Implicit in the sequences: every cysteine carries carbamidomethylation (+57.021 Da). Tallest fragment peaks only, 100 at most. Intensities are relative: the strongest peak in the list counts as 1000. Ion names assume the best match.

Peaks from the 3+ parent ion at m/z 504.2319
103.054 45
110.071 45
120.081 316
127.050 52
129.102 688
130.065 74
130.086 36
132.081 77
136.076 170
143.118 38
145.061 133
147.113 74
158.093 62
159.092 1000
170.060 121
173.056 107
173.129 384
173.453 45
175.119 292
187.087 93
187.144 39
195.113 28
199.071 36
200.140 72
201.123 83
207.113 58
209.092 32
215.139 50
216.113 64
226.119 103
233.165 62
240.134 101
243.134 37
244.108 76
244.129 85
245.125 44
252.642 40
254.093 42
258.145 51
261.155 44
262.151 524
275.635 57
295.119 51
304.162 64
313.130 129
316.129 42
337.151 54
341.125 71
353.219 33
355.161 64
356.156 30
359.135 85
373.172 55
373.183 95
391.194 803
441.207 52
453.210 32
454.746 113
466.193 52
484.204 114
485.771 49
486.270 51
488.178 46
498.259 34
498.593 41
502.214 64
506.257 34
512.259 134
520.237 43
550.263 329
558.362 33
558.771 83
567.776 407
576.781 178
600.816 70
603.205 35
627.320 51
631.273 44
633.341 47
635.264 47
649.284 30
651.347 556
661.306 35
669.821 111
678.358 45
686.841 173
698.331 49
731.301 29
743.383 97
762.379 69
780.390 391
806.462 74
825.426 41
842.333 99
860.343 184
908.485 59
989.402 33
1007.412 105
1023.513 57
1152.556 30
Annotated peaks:
- 175.119: y1 +R
- 262.151: y2 +S
- 391.194: y3 +E
- 252.642: y4 2+ +I
- 651.347: y5 +F
- 780.390: y6 +E
- 908.485: y7 +K
- 454.746: y7 2+
- 1023.513: y8 +D
- 512.259: y8 2+
- 1152.556: y9 +E
- 576.781: y9 2+
- 669.821: y10 2+ +W
- 698.331: y11 2+ +G
- 173.056: b2 +N(deam)G
- 359.135: b3 +W
- 488.178: b4 +E
- 603.205: b5 +D
- 731.301: b6 +K
- 860.343: b7 +E
- 1007.412: b8 +F
- 158.093: y1-NH3
- 245.125: y2-NH3
- 373.183: y3-H2O
- 486.270: y4-H2O
- 244.129: y4-NH3 2+
- 633.341: y5-H2O
- 762.379: y6-H2O
- 567.776: y9-H2O 2+
- 661.306: y10-NH3 2+
- 341.125: b3-H2O
- 842.333: b7-H2O
- 989.402: b8-H2O
- 145.061: a2
- 215.139: IE-CO internal
- 216.113: GW-CO internal
- 240.134: KE-H2O internal
- 243.134: IE internal
- 244.108: GW internal
- 258.145: KE internal
- 316.129: WE internal
- 355.161: EDK-H2O internal
- 373.172: EDK internal
- 502.214: EDKE internal
- 520.237: DKEF internal
- 120.081: immonium F
- 159.092: immonium W
Match: N(deam)GWEDKEFIESR - high
Modified residues: deamidation on N1 | Formula: C66H95N17O24 | Error: +0.2 ppm | Explained intensity: 61% | Bonds covered: 11 of 11 | Protein: Formate dehydrogenase, catalytic subunit alpha FdhA (fdhA3, A0AA86AQU3) | Position in protein: 285-296 | Species: Sulfurospirillum multivorans | Order not fixed by the main ion series: none

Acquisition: Species listed for the study: Sulfurospirillum multivorans and Sulfurospirillum cavolei NBRC 109482. Recorded for this sample: material: cells; extract: crude extract, short SDS gel cleanup. Digestion protease: trypsin. Acquired on Orbitrap Fusion with HCD.